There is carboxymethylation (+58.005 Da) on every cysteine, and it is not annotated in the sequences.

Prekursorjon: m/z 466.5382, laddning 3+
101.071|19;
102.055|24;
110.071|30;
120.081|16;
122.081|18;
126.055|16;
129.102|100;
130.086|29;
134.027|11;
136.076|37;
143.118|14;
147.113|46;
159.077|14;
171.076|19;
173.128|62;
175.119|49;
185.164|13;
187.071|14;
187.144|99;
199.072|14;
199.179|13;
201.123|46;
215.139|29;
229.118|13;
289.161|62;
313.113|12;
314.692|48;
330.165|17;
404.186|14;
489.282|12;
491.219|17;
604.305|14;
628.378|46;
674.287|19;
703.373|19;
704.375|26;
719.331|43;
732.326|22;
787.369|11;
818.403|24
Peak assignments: 102.055 = a1, 129.102 = y1-18, 130.086 = y1-17, 136.076 = imm Y, 147.113 = y1, 199.072 = b2-18, 313.113 = b3-18, 314.692 = y5(2+), 628.378 = y5
Call: ESNCYDPERVK (60%) / something unlisted (40%)
Precursor neutral mass: 1396.593 Da

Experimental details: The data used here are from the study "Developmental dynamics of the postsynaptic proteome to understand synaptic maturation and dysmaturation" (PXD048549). The study's record names Callithrix jacchus and Mus musculus. Recorded for this sample: health: normal; time: adult; extract: postsynaptic density fraction. Digested with trypsin. Acquisition: HCD on Q Exactive HF-X.